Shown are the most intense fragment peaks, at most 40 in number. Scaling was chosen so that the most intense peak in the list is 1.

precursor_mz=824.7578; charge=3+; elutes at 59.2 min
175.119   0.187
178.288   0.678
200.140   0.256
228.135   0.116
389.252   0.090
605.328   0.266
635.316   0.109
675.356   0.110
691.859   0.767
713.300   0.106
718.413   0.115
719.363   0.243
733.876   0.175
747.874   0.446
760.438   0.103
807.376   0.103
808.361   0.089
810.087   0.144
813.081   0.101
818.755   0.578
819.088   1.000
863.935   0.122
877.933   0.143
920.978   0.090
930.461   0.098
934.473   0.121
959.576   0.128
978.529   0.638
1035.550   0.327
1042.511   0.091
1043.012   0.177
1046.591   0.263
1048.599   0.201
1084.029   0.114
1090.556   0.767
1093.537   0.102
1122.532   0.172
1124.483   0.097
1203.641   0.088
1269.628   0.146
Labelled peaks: 175.12 -> y1 +R, 389.25 -> y3 +TL, 605.33 -> y5 +SE, 718.41 -> y6 +I, 978.53 -> y8 +PY, 1035.55 -> y9 +G, 1269.63 -> y11 +D(-18.01)H, 635.32 -> y11^2+, 691.86 -> y12^2+ +L, 930.46 -> y16^2+, 760.44 -> b6, 1090.56 -> b9 +TND, 1203.64 -> b10 +L, 719.36 -> b12^2+ +D(-18.01)H, 747.87 -> b13^2+ +G, 877.93 -> b15^2+ +PY, 934.47 -> b16^2+ +I, 1042.51 -> b18^2+ +SE, 1093.54 -> y19-NH3^2+, 1084.03 -> b19-H2O^2+, 818.76 -> parent-H2O^3+, 819.09 -> parent-NH3^3+, 1043.01 -> b18^2+ M+1
Candidates, best first:
  RIETLFTNDLD(-18.01)HGPYISETLR	0.90
Monoisotopic mass: 2471.2445 Da; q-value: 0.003; Protein match: DNA-directed RNA polymerase subunit beta (rpoB, P0A8V4); Residues: 332-352; Organism: Escherichia coli; Precursor neutral mass: 2471.252 Da

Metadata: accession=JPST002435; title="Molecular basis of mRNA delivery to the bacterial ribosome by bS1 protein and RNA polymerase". The specimen is from Escherichia coli. Sample details: fraction: peptide SEC fraction 8. Enzyme: trypsin. Precursors were fragmented using HCD; instrument: Orbitrap Fusion Lumos.